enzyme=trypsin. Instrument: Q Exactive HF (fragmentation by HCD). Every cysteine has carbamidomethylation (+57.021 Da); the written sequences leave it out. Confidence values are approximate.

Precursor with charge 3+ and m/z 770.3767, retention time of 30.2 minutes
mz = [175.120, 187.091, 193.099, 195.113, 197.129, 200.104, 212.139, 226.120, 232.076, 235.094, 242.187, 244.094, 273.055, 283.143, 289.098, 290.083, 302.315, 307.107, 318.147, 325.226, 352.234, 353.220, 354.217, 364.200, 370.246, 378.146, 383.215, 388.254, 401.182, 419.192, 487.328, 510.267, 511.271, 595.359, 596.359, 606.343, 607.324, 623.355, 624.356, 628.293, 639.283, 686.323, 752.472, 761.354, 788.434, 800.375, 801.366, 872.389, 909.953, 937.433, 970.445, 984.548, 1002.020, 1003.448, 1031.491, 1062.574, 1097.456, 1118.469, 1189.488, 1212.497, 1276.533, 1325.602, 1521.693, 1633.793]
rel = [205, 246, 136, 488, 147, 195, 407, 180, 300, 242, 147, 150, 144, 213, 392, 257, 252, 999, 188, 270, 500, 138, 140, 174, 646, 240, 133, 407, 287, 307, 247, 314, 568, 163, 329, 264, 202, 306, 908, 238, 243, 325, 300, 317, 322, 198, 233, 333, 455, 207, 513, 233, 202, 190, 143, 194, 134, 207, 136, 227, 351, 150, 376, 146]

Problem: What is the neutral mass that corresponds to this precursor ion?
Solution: Evaluating 3 × (m/z − 1.00728) gives 2308.108 Da.

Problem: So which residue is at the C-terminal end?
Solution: Glutamine (Q).

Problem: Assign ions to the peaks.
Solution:
m/z 307.11: y2 +CQ
m/z 378.15: y3 +A
m/z 628.29: y5 +HI
m/z 800.38: y7 +TA
m/z 937.43: y8 +H
m/z 1097.46: y9 +C
m/z 1212.50: y10 +D
m/z 1521.69: y13 +PVI
m/z 761.35: y13++
m/z 970.45: y17++
m/z 242.19: b2 +KI
m/z 370.25: b3 +Q
m/z 788.43: b7
m/z 984.55: b9 +PV
m/z 909.95: b16++
m/z 1002.02: b18++ +IA
m/z 289.10: y2-H2O
m/z 290.08: y2-NH3
m/z 352.23: b3-H2O
m/z 353.22: b3-NH3
m/z 283.14: int. QPG
m/z 318.15: int. PGY
m/z 419.19: int. PGYT

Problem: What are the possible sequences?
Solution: KIQPGYTPVIDCHTAHIACQ [0.99]

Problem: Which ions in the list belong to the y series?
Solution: y2, y3, y5, y7, y8, y9, y10, y13 and y17.

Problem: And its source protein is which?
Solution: Elongation factor 1-alpha (QR46_4633, A0A132NMZ1), residues 341 to 360.